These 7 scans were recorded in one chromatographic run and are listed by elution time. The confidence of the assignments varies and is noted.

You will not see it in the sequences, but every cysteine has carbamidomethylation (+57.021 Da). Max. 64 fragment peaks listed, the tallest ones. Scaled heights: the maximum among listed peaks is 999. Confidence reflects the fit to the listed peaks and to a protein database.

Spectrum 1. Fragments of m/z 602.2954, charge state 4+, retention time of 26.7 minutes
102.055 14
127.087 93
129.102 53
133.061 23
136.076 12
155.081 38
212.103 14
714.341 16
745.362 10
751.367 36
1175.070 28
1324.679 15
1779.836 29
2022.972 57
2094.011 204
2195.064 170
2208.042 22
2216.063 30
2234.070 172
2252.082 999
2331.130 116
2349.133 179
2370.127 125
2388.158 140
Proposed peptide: GPGTASRPSSSRSYVTTSTRTYS
Confidence in the match: probable, 90%
Calculated monoisotopic mass: 2405.1571 Da
Error: -1.9 ppm
Intensity explained: 83%
Bond coverage: 7 of 22
Taxon: Homo sapiens
Observed mass: 2405.152 Da
Ion assignments:
a(2) 127.087
immonium Y 136.076
b(2) 155.081
b(3) 212.103
y(6) 714.341
y(21)+++ 751.367
y(22)++ 1175.070
b(18) 1779.836
y(18) 2022.972
y(19) 2094.011
y(20) 2195.064
y(21)-H2O 2234.070
y(21) 2252.082
y(22)-H2O 2331.130
y(22) 2349.133

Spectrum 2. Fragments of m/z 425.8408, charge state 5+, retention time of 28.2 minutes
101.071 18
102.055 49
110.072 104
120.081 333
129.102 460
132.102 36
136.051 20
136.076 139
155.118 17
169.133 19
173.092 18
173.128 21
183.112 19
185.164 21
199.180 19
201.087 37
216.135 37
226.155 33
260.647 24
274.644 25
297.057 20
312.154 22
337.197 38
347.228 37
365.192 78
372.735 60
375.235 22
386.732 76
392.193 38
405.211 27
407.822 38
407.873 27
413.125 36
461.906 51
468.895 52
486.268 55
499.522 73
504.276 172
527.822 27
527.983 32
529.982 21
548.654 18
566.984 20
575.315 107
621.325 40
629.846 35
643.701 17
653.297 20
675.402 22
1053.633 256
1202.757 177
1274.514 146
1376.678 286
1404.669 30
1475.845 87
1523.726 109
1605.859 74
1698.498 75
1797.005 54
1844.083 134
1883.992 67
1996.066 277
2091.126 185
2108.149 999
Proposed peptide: KAEVHESYKHLKSLQSKL
Confidence in the match: probable, 90%
Calculated monoisotopic mass: 2124.1691 Da
Error: -0.7 ppm
Intensity explained: 14%
Bond coverage: 5 of 17
Taxon: Homo sapiens
Observed mass: 2124.168 Da
Ion assignments:
immonium Q 101.071
immonium E 102.055
immonium H 110.072
y(1) 132.102
immonium Y 136.076
b(2)-NH3 183.112
b(5)-NH3++ 274.644
b(3)-NH3 312.154
y(3) 347.228
y(6) 675.402
y(9) 1053.633
y(15) 1797.005

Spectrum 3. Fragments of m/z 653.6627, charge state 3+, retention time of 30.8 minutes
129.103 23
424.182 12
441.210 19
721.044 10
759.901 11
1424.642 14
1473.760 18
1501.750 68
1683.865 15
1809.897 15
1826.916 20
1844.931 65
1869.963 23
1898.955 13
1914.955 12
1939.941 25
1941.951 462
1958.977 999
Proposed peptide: (+42.01)-SETSRTAFGGRRAVPPNN
Confidence in the match: uncertain, 60%
Alternatives: something else [uncertain, 40%]
Observed mass: 1957.966 Da
Ion assignments:
y(4)-NH3 424.182
y(4) 441.210
b(14)++ 759.901
b(14)-NH3 1501.750
y(16)-NH3 1683.865
b(17)-NH3 1809.897
b(17) 1826.916
prec 1958.977

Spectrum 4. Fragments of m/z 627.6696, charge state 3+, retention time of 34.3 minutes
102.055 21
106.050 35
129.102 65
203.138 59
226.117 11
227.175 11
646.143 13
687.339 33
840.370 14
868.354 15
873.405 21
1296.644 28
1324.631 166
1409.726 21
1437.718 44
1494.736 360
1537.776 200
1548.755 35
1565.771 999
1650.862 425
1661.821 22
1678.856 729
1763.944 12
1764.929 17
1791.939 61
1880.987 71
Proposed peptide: VSQRTDGESRAHLGALLA
Confidence in the match: probable, 90%
Calculated monoisotopic mass: 1879.9864 Da
Error: +0.3 ppm
Intensity explained: 95%
Bond coverage: 8 of 17
Taxon: Homo sapiens
Observed mass: 1879.987 Da
Ion assignments:
immonium E 102.055
y(2) 203.138
int(LL) 227.175
b(6) 687.339
b(8) 873.405
a(12) 1296.644
b(12) 1324.631
a(13) 1409.726
b(13) 1437.718
b(14) 1494.736
a(15) 1537.776
b(15)-NH3 1548.755
b(15) 1565.771
a(16) 1650.862
b(16)-NH3 1661.821
b(16) 1678.856
a(17) 1763.944
b(17) 1791.939
prec 1880.987

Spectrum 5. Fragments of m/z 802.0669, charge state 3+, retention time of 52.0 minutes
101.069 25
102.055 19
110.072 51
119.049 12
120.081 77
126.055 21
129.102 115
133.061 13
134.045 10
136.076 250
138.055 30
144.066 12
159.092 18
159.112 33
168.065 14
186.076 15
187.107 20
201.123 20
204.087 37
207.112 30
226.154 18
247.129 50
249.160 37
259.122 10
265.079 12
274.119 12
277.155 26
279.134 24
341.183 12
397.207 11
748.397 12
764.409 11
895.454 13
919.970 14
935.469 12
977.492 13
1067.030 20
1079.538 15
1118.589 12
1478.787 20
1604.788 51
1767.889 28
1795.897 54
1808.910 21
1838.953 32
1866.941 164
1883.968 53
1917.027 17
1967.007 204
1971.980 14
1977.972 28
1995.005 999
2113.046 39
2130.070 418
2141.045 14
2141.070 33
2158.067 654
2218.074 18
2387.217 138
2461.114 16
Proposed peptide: SVLKRQGYGEGFRWMAQYID
Confidence in the match: probable, 90%
Calculated monoisotopic mass: 2403.1794 Da
Error: -0.2 ppm
Intensity explained: 76%
Bond coverage: 8 of 19
Taxon: Homo sapiens
Observed mass: 2403.179 Da
Ion assignments:
immonium E 102.055
immonium F 120.081
y(1) 134.045
immonium Y 136.076
immonium W 159.092
a(2) 159.112
b(2) 187.107
y(2) 247.129
int(YI-CO) 249.160
int(YI) 277.155
b(18)++ 1079.538
b(10) 1118.589
b(13) 1478.787
b(15) 1795.897
a(16) 1838.953
b(16) 1866.941
a(17) 1967.007
b(17)-NH3 1977.972
b(17) 1995.005
a(18) 2130.070
b(18)-NH3 2141.045
b(18) 2158.067
y(18) 2218.074

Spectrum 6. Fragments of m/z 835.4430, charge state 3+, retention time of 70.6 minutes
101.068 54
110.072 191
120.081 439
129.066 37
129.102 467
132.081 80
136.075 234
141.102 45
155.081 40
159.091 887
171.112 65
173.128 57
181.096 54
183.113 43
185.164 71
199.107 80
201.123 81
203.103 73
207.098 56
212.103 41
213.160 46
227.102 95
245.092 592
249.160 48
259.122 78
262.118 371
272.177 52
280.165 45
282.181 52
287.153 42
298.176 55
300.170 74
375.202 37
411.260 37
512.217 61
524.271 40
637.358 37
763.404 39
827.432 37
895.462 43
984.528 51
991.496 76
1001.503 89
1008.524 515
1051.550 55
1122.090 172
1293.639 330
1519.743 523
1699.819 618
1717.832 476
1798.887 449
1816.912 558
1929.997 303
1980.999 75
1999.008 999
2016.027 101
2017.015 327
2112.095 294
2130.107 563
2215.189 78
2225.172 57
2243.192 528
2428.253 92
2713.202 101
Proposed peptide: YLGFKRGADPGMPEPTVLSLLWG
Confidence in the match: probable, 90%
Calculated monoisotopic mass: 2503.2934 Da
Error: +5.5 ppm
Intensity explained: 80%
Bond coverage: 9 of 22
Taxon: Homo sapiens
Observed mass: 2503.307 Da
Ion assignments:
immonium F 120.081
int(GA) 129.066
immonium Y 136.075
int(PG) 155.081
immonium W 159.091
int(LG) 171.112
int(TV-CO) 173.128
int(PT-H2O) 181.096
int(TV-H2O) 183.113
int(VL-CO) 185.164
int(PT) 199.107
int(TV) 201.123
int(VL) 213.160
int(PE) 227.102
a(2) 249.160
y(2) 262.118
int(LW-CO) 272.177
int(PTV-H2O) 280.165
int(PTV) 298.176
int(LW) 300.170
y(3) 375.202
int(PTVL) 411.260
int(PGMPE) 512.217
int(PEPTV) 524.271
int(PEPTVL) 637.358
b(9)-NH3 991.496
b(9) 1008.524
b(21)++ 1122.090
b(12) 1293.639
b(14) 1519.743
b(16)-H2O 1699.819
b(16) 1717.832
b(17)-H2O 1798.887
b(17) 1816.912
b(18) 1929.997
b(19)-H2O 1999.008
b(19) 2017.015
b(20)-H2O 2112.095
b(20) 2130.107
a(21) 2215.189
b(21)-H2O 2225.172
b(21) 2243.192

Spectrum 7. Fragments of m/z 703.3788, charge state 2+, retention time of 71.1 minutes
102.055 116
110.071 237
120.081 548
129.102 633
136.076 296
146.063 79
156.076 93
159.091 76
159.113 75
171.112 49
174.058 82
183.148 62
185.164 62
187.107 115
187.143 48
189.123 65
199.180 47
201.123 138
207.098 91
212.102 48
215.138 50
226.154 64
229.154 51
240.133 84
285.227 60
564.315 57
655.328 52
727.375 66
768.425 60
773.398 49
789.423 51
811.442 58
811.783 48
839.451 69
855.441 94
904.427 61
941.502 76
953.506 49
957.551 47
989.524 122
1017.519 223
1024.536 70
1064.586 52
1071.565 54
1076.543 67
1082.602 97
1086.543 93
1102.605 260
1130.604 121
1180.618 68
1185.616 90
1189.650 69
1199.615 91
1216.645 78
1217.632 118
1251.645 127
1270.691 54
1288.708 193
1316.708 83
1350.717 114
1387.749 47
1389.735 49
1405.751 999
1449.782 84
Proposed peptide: (+42.01)-MDSLRKMLISVA
Confidence in the match: probable, 85%
Alternatives: something else [outside chance, 15%]
Calculated monoisotopic mass: 1404.7469 Da
Error: -2.7 ppm
Intensity explained: 34%
Bond coverage: 7 of 11
Taxon: Homo sapiens
Observed mass: 1404.743 Da
Ion assignments:
a(1) 146.063
y(2)-H2O 171.112
b(1) 174.058
y(2) 189.123
b(6) 773.398
b(7) 904.427
a(8) 989.524
b(8) 1017.519
a(9) 1102.605
b(9) 1130.604
b(10)-H2O 1199.615
b(10) 1217.632
a(11) 1288.708
b(11) 1316.708
prec 1405.751

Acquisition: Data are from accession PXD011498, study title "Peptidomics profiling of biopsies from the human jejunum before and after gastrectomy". The sample was taken from Homo sapiens. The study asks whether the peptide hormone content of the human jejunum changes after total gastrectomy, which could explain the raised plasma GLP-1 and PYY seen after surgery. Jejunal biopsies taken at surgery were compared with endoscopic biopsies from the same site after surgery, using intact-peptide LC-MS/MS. The experiment did not involve protease digestion of the sample. The spectra were recorded on Q Exactive.